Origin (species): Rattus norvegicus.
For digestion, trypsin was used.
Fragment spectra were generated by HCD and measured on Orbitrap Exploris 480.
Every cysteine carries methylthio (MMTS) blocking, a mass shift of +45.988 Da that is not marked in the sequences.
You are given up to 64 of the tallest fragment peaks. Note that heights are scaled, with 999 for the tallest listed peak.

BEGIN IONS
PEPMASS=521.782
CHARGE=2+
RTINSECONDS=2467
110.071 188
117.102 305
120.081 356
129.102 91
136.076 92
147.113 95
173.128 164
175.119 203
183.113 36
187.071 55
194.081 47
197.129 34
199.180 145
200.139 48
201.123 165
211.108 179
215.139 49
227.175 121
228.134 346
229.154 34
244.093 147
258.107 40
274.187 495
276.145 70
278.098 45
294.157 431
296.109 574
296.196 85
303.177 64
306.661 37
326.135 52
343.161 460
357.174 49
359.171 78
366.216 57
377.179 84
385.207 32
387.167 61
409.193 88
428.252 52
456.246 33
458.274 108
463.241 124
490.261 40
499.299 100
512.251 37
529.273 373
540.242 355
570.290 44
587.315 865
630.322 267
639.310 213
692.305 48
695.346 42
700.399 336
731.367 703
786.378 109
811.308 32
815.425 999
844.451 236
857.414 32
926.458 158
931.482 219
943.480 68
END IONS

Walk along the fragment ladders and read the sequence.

A precursor at m/z 521.782 with charge 2+ means a neutral mass of 1041.549 Da.

Start at 19.018 (water plus a proton) and follow the y series from the C-terminus:
y1 175.119: +156.101 = R
y2 274.187: +99.068 = V
y4 490.261: +216.074 = perhaps D + T, or E + S (order unknown)
y5 587.315: +97.054 = P
y6 700.399: +113.084 = L/I
y7 815.425: +115.026 = D
y8 943.480: +128.055 = Q
Interval from the last y ion to the full peptide (MH+): 99.08 = V

For the b series, read from the N-terminus and start from a proton (1.007):
b2 228.134: +227.127 = perhaps A + R, or L/I + N, or Q + V (order unknown)
b3 343.161: +115.027 = D
b4 456.246: +113.085 = L/I

These steps get as far as VQDLP{216.074}VR, leaving the gaps open. Read L as L or I.

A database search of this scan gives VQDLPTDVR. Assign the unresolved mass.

216.074 = TD (calculated 216.075)
The peptide's calculated mass is 1041.545 Da.

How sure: 0.99
Peaks accounted for: 175.119 is y1 | 200.139 is a2 | 211.108 is b2-17 | 228.134 is b2 | 244.093 is int(QD) | 274.187 is y2 | 326.135 is b3-17 | 343.161 is b3 | 357.174 is int(QDL) | 428.252 is a4 | 456.246 is b4 | 463.241 is y8-18^2 | 490.261 is y4 | 570.290 is y5-17 | 587.315 is y5 | 700.399 is y6 | 815.425 is y7 | 926.458 is y8-17 | 943.480 is y8